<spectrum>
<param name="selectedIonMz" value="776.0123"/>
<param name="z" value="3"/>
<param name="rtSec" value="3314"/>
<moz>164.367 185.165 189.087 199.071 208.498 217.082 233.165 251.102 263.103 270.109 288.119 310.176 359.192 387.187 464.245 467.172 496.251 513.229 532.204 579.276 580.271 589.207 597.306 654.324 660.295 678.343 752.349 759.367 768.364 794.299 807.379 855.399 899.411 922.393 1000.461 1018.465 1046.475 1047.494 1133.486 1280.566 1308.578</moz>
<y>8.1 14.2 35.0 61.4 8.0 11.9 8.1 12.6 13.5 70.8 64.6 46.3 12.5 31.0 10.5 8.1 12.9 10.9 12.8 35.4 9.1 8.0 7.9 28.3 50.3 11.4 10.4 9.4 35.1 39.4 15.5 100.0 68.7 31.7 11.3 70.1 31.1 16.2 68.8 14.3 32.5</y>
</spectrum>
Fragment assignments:
ion	m/z
y2 +YK	310.176
y3 +W	496.251
y4 +T	597.306
y5 +G	654.324
y6 +N	768.364
y7 +S	855.399
y8 +Y	1018.465
y9 +D	1133.486
y10 +F	1280.566
b2 +DT	217.082
b3 +A	288.119
b4 +V	387.187
b9	899.411
b10 +F	1046.475
b12 +FD	1308.578
y4-NH3	580.271
y8-H2O	1000.461
b2-H2O	199.071
b3-H2O	270.109
a2	189.087
a4	359.192
internal-YS	251.102
internal-DF	263.103
internal-PGDDF	532.204
Possible sequences:
1) DTAVKPGDDFFDYSNGTWYK [confident]
Modifications: none; Elemental formula: C107H144N24O35; Theoretical neutral mass: 2325.0226 Da; Error: -3.2 ppm; Share of listed intensity explained: 74%; Cleavages seen: 13 of 19; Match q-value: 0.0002; Precursor neutral mass: 2325.015 Da; Order not fixed by the main ion series: D1-T2, K5-D9, Y19-K20

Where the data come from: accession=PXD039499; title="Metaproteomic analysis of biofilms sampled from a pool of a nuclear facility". Sample conditions: organism: biofilm bacterial community (Sphingomonas, Caulobacter, Acidovorax); material: biofilm scraped from pool wall; setting: storage pool for radioactive materials in a nuclear facility. Digested with trypsin. The instrument used was Q Exactive HF.